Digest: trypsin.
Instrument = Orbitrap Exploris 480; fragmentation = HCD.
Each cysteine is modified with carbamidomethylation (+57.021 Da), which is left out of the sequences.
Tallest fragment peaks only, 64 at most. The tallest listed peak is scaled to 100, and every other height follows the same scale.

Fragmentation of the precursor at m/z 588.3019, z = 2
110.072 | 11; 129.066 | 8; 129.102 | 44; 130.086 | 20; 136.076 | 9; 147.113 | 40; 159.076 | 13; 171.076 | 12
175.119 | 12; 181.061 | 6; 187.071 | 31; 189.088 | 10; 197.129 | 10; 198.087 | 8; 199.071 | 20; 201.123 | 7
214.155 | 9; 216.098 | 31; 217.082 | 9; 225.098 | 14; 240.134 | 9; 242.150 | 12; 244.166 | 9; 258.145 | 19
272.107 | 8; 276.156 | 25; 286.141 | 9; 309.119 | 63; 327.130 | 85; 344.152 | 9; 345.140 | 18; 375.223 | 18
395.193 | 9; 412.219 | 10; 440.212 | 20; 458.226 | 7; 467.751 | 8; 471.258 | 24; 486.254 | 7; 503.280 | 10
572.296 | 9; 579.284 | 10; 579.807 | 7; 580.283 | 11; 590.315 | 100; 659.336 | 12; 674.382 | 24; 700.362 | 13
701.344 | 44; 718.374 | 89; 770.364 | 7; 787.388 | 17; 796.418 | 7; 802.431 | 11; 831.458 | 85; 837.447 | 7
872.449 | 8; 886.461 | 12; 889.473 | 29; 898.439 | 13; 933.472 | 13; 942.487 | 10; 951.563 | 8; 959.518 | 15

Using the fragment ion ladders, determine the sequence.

The precursor at m/z 588.3019 with charge 2+ has a neutral mass of 1174.589 Da.

y ladder, starting at 19.018 for water plus a proton, read from the C-terminus:
y1 147.113: +128.095 = K
y2 276.156: +129.043 = E
y3 375.223: +99.067 = V
y4 503.280: +128.057 = Q
y5 590.315: +87.035 = S
y6 718.374: +128.059 = Q
y7 831.458: +113.084 = L/I
y8 959.518: +128.060 = Q
Difference between MH+ and the last y ion: 216.08 = maybe D + T, or E + S; order not shown

From a start of one proton (1.007), the b ions read from the N-terminal end:
b2 217.082: +216.075 = maybe D + T, or E + S; order not shown
b3 345.140: +128.058 = Q
b4 458.226: +113.086 = L/I

Reading, N- to C-terminus: <216.075>QLQSQVEK (unresolved stretches are given as masses). I and L are not distinguished.

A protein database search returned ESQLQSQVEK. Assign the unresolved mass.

- ES: calculated 216.075, observed 216.075
Whole peptide: calculated 1174.583 Da, measured 1174.589.

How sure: high, 99%
Peak identities:
ion	m/z
y1-H2O	129.102
y1-NH3	130.086
y1	147.113
a2	189.088
internal SQ-H2O	198.087
b2-H2O	199.071
internal QL-CO	214.155
internal SQ	216.098
b2	217.082
internal QL	242.150
y2-H2O	258.145
y2	276.156
b3-H2O	327.130
b3	345.140
y3	375.223
b4-H2O	440.212
b4	458.226
y8-H2O++	471.258
y4-NH3	486.254
y4	503.280
y5	590.315
y6-H2O	700.362
y6-NH3	701.344
y6	718.374
y7	831.458
y8-NH3	942.487
y8	959.518